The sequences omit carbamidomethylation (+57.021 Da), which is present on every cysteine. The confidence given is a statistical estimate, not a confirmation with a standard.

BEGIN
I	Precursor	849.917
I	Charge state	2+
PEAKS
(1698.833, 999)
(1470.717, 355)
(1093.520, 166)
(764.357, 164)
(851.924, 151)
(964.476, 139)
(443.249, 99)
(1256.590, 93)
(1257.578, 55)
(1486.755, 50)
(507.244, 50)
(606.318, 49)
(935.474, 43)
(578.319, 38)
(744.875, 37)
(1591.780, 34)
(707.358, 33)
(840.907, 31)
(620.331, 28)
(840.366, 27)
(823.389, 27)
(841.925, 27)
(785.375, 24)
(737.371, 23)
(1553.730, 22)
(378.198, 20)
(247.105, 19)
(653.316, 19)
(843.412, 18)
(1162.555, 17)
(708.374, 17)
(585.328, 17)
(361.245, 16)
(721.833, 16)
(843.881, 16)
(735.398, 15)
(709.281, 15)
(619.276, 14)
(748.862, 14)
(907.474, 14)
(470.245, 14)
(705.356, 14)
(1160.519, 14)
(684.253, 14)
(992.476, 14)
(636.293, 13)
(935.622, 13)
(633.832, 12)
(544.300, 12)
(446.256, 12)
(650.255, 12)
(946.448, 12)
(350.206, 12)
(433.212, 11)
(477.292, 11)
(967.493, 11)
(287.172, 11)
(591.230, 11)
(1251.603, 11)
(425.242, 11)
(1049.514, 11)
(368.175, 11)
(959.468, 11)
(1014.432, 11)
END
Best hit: VEK(hib)YEISPEAYER
Estimated probability: 0.40
Also possible: other - 0.60
Measured neutral mass: 1697.819 Da
Fragment matches:
b3-H2O+ 425.242
b3+ 443.249
internal EK(hib)Y 507.244
a4+ 578.319
b4+ 606.318
internal K(hib)YEI 620.331
internal EK(hib)YE 636.293
y6+ 764.357
precursor-H2O++ 840.907
a7+ 907.474
b7+ 935.474
y8+ 964.476
y9+ 1093.520
y10+ 1256.590
y11+ 1470.717
precursor+ 1698.833

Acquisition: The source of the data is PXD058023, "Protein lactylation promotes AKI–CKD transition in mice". Organism(s): Mus musculus. Kidney tissue ground in liquid nitrogen and lysed in 8 M urea with deacetylase inhibitors (NAM, TSA). Proteins reduced with DTT, alkylated with iodoacetamide and digested with trypsin. Lactyl-lysine peptides enriched, analysed by LC-MS/MS on a timsTOF Pro. Conditions of this sample: material: kidney. The protease here was trypsin. Instrument: timsTOF Pro. Fragment m/z values are singly charged equivalents where a charge could be assigned, and as recorded otherwise.